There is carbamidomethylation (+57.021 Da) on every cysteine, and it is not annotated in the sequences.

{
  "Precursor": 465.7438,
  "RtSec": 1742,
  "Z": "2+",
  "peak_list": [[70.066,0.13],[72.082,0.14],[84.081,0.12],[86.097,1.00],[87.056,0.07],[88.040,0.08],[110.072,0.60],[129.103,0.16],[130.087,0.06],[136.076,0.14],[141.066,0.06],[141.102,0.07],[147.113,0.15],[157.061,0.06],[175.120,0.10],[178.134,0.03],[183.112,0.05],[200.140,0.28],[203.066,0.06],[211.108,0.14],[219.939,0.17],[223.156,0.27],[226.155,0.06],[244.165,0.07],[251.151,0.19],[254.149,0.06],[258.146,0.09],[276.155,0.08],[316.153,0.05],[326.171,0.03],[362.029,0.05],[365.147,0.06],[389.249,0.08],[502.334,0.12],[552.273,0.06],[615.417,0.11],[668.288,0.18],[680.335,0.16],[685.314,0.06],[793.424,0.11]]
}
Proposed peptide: HLQETFR
Assignment confidence: highly likely
Formula: C41H63N13O12; Mass error: +1.2 ppm; Explained intensity: 45%; Bond coverage: 4 of 6; Protein: Short stop, isoform H (shot, A1Z9J3); Residues: 1103-1109; Observed mass: 929.473 Da; Residues whose order the peaks leave open: E4-F6
Identified fragments: 175.120 y1 | 552.273 y4 | 680.335 y5 | 793.424 y6 | 251.151 b2 | 223.156 a2 | 86.097 L/I immonium | 110.072 H immonium

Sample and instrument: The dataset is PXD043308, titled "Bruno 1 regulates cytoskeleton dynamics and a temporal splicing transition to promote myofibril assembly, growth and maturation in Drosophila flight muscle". The material is from Drosophila melanogaster. The study examines how the CELF family RNA-binding protein Bruno 1 (Bru1) controls myofibril assembly, growth and maturation and a developmental splicing transition in Drosophila indirect flight muscle. Whole-proteome label-free mass spectrometry compared control (w1118) and bru1 mutant (bru1M2) flight muscle at 72 h after puparium formation and in 1-day adults, with 4 biological replicates per genotype, alongside mRNA-Seq. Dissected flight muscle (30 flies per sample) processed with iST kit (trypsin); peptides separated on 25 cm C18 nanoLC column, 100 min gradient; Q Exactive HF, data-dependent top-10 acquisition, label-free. Sample details: material: flight muscle. The proteins underwent trypsin digestion. Mass spectrometer: Q Exactive HF. Fragmentation method: HCD.